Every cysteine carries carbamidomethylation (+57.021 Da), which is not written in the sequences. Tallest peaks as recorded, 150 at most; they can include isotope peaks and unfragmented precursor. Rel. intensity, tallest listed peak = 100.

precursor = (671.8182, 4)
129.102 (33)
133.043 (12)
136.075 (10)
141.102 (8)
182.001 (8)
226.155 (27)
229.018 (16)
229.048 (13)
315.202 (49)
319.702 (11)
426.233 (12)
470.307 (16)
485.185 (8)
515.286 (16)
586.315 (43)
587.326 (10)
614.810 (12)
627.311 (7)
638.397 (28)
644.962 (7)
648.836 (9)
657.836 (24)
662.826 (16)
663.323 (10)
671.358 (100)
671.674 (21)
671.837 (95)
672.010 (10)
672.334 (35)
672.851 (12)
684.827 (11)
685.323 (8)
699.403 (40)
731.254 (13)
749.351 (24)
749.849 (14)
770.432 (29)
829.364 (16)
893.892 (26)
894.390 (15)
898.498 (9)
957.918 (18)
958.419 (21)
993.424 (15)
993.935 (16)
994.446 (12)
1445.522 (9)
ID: KKAAAPAPEEEMDECEQALAAEPKA
Posterior probability: 0.99
Elemental formula: C112H182N30O42S2 | Theoretical neutral mass: 2683.2469 Da | Bond coverage: 13 of 24 | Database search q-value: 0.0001 | Precursor neutral mass: 2683.244 Da | Order not fixed by the main ion series: P6-A7, P8-M12, A21-E22, P23-A25
Peaks accounted for:
315.202 → y3
586.315 → y6
699.403 → y7
129.102 → b2++
770.432 → y8
638.397 → b7
226.155 → int. PK
893.892 → b16++
749.351 → b14++
958.419 → b17++ isotope
957.918 → b17++
470.307 → b5
515.286 → y5
829.364 → b15++
993.424 → b18++
894.390 → b16++ isotope
749.849 → b14++ isotope
731.254 → int. PEEEMD
133.043 → imm. C(cam)
426.233 → y4-H2O
319.702 → b7++
684.827 → b13++
898.498 → y9
685.323 → b13++ isotope
485.185 → int. PEEE
627.311 → b12++

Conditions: The sample analysed here came from Homo sapiens. Conditions of this sample: material: frontal cortex; clinical group: Alzheimer's disease. Digested with Lys-N. Spectra from Orbitrap Eclipse, fragmentation method HCD.